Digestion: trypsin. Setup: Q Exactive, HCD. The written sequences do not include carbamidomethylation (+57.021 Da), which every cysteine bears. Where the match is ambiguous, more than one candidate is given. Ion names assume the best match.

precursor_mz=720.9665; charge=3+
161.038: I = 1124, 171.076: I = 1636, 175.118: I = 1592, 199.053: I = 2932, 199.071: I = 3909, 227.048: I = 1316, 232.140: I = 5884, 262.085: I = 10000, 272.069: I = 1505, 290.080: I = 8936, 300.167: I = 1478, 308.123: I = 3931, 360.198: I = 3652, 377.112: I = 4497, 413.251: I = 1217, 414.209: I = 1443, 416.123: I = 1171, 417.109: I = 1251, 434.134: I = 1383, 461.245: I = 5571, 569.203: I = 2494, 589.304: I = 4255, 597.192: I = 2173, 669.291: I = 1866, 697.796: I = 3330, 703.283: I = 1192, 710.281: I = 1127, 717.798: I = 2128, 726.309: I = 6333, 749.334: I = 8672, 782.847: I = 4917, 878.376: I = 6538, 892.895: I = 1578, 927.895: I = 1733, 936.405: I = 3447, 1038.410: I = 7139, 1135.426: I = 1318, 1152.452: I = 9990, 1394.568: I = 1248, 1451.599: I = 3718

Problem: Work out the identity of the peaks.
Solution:
175.118: y1
232.140: y2
360.198: y3
461.245: y4
589.304: y5
749.334: y6
878.376: y7
1038.410: y8
1152.452: y9
697.796: y10^2+
1451.599: y11
726.309: y11^2+
782.847: y12^2+
892.895: y14^2+
936.405: y15^2+
290.080: b2
377.112: b3
434.134: b4
597.192: b5
710.281: b6
1135.426: y9-NH3
717.798: y11-NH3^2+
927.895: y15-NH3^2+
272.069: b2-H2O
416.123: b4-H2O
262.085: a2
569.203: a5
300.167: internal GK(gg)
308.123: internal SGY
413.251: internal IGK(gg)
414.209: internal GK(gg)N

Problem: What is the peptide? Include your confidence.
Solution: {"CESGYIGK(gg)NCECQTQGR": "99%"}

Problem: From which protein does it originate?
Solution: Integrin beta-2 (Itgb2, P11835), residues 473 to 489.

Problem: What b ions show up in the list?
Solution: b2, b3, b4, b5 and b6.